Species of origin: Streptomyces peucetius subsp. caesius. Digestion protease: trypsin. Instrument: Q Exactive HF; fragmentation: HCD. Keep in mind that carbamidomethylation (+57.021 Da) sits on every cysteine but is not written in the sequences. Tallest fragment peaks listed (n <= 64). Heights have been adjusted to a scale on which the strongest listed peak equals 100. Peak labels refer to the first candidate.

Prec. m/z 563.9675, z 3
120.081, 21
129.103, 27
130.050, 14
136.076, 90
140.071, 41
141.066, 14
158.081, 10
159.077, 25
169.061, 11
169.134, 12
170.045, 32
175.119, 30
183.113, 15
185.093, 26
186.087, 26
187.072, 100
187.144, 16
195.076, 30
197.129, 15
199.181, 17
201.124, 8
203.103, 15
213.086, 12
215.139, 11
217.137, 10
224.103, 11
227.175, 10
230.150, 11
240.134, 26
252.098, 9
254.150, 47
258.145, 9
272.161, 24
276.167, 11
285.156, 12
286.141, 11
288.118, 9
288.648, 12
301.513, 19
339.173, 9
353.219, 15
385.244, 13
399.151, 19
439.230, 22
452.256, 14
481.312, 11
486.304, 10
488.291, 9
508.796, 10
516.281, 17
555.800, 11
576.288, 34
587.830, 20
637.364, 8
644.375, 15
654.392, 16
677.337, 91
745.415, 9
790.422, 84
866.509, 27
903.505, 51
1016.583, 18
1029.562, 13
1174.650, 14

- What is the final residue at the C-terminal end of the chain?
  Arginine (R).

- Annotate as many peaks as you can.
  - 175.119: y_1 +R
- 276.167: y_2 +T
- 439.230: y_3 +Y
- 576.288: y_4 +H
- 288.648: y_4(2+)
- 677.337: y_5 +T
- 339.173: y_5(2+)
- 790.422: y_6 +I
- 903.505: y_7 +L
- 452.256: y_7(2+)
- 1016.583: y_8 +L
- 508.796: y_8(2+)
- 1174.650: y_10 +GT
- 587.830: y_10(2+)
- 637.364: y_11(2+) +V
- 288.118: b_3 +ETG
- 213.086: b_2-18
- 399.151: b_4-18
- 203.103: a_2
- 141.066: int TG-18
- 159.077: int TG
- 169.061: int GE-18
- 187.072: int GE
- 187.144: int TL-28
- 197.129: int TL-18
- 199.181: int LL-28
- 215.139: int TL
- 227.175: int LL
- 240.134: int VGT-18
- 254.150: int GTL-18
- 258.145: int VGT
- 272.161: int GTL
- 286.141: int GEV
- 385.244: int GTLL
- 136.076: imm(Y)

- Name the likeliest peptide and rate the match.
  ETGEVGTLLITHYTR, probability 0.99

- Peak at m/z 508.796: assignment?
  The m/z 508.796 peak is y_8(2+), meaning the last 8 residues (LLITHYTR), charge 2+.

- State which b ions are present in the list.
  b3.